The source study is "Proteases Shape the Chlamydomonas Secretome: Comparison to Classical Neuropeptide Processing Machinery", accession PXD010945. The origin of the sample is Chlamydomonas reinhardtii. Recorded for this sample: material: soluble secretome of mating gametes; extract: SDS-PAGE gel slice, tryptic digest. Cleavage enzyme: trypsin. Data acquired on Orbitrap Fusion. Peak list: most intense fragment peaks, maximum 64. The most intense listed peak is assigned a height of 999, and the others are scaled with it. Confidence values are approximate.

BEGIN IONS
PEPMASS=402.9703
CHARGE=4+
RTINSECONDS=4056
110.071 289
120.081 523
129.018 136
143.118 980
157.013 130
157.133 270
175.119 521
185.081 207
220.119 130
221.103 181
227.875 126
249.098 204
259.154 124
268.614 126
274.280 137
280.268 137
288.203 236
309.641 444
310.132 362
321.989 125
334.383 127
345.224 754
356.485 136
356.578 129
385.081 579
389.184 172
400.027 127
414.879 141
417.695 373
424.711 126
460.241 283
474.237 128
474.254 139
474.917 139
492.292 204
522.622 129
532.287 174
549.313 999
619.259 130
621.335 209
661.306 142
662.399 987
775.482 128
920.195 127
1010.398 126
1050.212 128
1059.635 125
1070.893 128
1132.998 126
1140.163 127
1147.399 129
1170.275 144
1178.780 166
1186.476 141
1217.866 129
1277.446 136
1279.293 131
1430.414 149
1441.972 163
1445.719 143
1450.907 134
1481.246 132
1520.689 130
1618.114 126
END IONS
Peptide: GLQHSSSHIIGFGIR
Posterior probability: 99%
Competing matches: none close
Error: -0.7 ppm
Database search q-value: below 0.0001
Order taken from the database: G1-H8
Peak assignments:
immonium H: 110.071
immonium F: 120.081
a2: 143.118
y1: 175.119
y2: 288.203
y3: 345.224
b8^2: 417.695
b9^2: 474.237
y4: 492.292
y5-NH3: 532.287
y5: 549.313
y6: 662.399
y7: 775.482